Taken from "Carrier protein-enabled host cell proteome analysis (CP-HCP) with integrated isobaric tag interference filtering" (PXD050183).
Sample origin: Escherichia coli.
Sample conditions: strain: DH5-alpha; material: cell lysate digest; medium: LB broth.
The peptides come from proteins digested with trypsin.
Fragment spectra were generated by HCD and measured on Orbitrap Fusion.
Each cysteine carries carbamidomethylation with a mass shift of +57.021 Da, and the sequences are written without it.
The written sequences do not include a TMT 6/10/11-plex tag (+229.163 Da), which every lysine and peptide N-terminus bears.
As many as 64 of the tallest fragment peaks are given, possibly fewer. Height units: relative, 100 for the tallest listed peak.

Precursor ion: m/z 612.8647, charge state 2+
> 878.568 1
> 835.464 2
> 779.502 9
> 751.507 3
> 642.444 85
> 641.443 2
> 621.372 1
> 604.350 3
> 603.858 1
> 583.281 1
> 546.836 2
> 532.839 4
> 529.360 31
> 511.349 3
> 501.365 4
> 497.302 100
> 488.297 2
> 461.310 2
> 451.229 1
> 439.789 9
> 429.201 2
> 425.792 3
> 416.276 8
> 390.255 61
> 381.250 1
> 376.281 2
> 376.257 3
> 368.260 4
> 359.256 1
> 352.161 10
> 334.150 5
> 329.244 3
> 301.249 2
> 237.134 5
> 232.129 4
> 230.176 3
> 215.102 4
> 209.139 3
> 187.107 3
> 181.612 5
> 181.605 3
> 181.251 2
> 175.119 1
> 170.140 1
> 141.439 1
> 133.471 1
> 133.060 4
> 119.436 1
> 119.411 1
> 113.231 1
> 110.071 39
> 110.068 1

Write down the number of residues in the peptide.
It has 9 residues.

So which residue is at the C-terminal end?
Asparagine, written N.

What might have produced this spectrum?
VSLIHVDVN [almost certain]

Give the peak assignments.
y1 133.060 | y2 232.129 | y5 583.281 | b1 329.244 | b2 416.276 | b3 529.360 | b4 642.444 | b5 779.502 | b5++ 390.255 | b6 878.568 | b6++ 439.789 | b7++ 497.302 | b8++ 546.836 | y2-NH3 215.102 | y4-NH3 429.201 | b3-H2O 511.349 | b5-H2O++ 381.250 | b7-H2O++ 488.297 | a1 301.249 | a3 501.365 | a5 751.507 | precursor-H2O++ 603.858 | precursor-NH3++ 604.350 | HV-CO internal 209.139 | HV internal 237.134 | HVD internal 352.161 | HVDV internal 451.229 | H immonium 110.071

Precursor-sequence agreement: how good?
The theoretical value, m/z 612.8611, yields a relative error of +5.8 ppm.

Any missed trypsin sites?
None were missed.

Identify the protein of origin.
Universal stress protein A (uspA, P0AED2), residues 34 to 42.

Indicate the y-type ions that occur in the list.
y1, y2 and y5.